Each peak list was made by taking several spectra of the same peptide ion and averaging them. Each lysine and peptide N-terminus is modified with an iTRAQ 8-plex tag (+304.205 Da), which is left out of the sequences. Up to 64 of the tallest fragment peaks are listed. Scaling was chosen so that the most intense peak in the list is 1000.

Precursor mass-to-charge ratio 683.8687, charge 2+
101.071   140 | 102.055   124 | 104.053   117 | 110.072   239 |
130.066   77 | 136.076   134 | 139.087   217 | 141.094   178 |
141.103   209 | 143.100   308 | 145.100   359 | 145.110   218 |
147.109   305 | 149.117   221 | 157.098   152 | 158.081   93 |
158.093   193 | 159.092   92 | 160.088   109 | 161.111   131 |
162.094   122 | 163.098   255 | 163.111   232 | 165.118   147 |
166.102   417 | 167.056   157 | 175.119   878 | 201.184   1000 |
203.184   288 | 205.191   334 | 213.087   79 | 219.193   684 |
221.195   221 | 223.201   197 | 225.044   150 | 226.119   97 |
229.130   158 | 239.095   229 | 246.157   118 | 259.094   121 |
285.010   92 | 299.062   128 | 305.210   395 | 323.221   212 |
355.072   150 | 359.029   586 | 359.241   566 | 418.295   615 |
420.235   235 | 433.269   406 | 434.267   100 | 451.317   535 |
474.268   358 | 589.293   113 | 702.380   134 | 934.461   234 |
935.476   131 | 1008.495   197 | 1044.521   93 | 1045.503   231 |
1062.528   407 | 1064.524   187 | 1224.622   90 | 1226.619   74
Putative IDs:
1. QTMIDDIAR, probability 0.99
Modifications: only the fixed ones | Share of listed intensity explained: 27% | Protein match: Probable 4-deoxy-4-formamido-L-arabinose-phosphoundecaprenol deformylase ArnD (arnD, P76472) | Residues: 123-131 | Stretches of unproven order: T2-M3
Fragment assignments: 175.119 (y1); 246.157 (y2); 359.241 (y3); 474.268 (y4); 589.293 (y5); 702.380 (y6); 934.461 (y8); 433.269 (b1); 1008.495 (b6); 158.093 (y1-NH3); 229.130 (y2-NH3); 101.071 (Q immonium); 104.053 (M immonium); 305.210 (cleaved tag); 434.267 (b1 M+1); 935.476 (y8 M+1)

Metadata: The sample was prepared from Escherichia coli. For these spectra the fragmentation method was HCD.